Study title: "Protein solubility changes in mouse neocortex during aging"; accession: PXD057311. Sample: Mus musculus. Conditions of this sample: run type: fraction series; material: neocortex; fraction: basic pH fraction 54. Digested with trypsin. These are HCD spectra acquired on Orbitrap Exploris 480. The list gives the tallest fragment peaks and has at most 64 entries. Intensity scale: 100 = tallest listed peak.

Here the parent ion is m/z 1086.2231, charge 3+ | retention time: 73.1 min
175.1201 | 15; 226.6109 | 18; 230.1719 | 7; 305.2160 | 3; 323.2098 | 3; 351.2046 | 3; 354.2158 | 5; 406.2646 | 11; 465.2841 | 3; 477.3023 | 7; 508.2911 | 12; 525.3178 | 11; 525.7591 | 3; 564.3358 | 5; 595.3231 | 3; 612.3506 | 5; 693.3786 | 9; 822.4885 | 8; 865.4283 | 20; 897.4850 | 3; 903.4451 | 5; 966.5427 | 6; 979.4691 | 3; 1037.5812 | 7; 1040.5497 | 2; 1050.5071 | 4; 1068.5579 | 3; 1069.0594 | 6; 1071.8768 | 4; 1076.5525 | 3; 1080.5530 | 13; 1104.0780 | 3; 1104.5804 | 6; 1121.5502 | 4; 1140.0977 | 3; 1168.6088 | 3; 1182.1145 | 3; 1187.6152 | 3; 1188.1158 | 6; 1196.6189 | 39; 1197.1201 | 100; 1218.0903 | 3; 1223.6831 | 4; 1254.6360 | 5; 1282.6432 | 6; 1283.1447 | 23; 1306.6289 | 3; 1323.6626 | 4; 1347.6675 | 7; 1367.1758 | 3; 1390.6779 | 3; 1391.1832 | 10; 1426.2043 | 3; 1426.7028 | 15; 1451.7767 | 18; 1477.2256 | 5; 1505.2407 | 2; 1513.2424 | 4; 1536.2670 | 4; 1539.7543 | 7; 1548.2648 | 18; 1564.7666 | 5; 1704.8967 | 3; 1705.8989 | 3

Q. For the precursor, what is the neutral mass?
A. The value is 3255.647 Da, the product of (m/z − 1.00728) and 3.

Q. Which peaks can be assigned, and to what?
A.
175.1201: y1
525.3178: y5
612.3506: y6
822.4885: y8
966.5427: y10
1037.5812: y11
1223.6831: y13
1451.7767: y15
1068.5579: y24++
1104.0780: y25++
1196.6189: y28++
1282.6432: y30++
1390.6779: y32++
1426.2043: y33++
406.2646: b1
477.3023: b2
564.3358: b3
693.3786: b4
865.4283: b6
979.4691: b8
1050.5071: b9
1121.5502: b10
1306.6289: b13
903.4451: b19++
1218.0903: b26++
354.2158: y3-NH3
508.2911: y5-NH3
595.3231: y6-NH3
1704.8967: y18-NH3
1187.6152: y28-H2O++
1188.1158: y28-NH3++
1080.5530: prec-NH3+++
351.2046: PGPV internal
305.2160: whole tag
1069.0594: y24++ 13C
1104.5804: y25++ 13C
1197.1201: y28++ 13C
1705.8989: y18-NH3 13C

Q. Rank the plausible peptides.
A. [+304.2071]-TASEGDGGAAGGAGTAGGRPMSVAGSPLSPGPVR, 0.99

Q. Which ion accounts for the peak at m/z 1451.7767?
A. m/z 1451.7767 is identified as y15, representing the last 15 residues (PMSVAGSPLSPGPVR), charge 1+.